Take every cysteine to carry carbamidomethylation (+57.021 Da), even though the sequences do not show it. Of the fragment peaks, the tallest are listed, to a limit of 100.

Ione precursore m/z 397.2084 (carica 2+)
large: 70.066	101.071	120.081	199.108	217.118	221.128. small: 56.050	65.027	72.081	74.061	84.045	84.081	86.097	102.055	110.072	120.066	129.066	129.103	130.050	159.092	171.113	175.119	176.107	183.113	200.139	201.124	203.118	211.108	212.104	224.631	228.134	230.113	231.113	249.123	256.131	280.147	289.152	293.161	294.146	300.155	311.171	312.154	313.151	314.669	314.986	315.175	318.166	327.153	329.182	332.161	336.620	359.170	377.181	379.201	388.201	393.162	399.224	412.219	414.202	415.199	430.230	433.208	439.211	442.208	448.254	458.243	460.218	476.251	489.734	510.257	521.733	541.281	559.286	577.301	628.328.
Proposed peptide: FTQVTPT
Estimated confidence: highly likely, 95%
Alternative assignments: none
Elemental formula: C36H56N8O12
Mass error: +0.6 ppm
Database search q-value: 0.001
Protein match: Fibronectin (FN1, P02751)
Organism: Homo sapiens
Measured neutral mass: 792.402 Da
Specificity: one end was not made by the enzyme
Residues whose order the peaks leave open: F1-T2
Marked peaks: 120.066 y1+, 217.118 y2+, 318.166 y3+, 249.123 b2+, 377.181 b3+, 476.251 b4+, 577.301 b5+, 102.055 y1-H2O+, 199.108 y2-H2O+, 300.155 y3-H2O+, 399.224 y4-H2O+, 628.328 y6-H2O+, 231.113 b2-H2O+, 359.170 b3-H2O+, 458.243 b4-H2O+, 559.286 b5-H2O+, 221.128 a2+, 448.254 a4+, 388.201 prec-H2O++, 183.113 int VT-H2O, 200.139 int QV-CO, 201.124 int VT, 212.104 int TQ-H2O, 228.134 int QV, 230.113 int TQ, 311.171 int TQV-H2O, 329.182 int TQV, 430.230 int TQVT, 70.066 imm(P), 72.081 imm(V), 74.061 imm(T), 84.045 imm(Q-NH3), 101.071 imm(Q), 120.081 imm(F)

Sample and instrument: organism=Homo sapiens. Cleavage enzyme: trypsin. The method of fragmentation was HCD.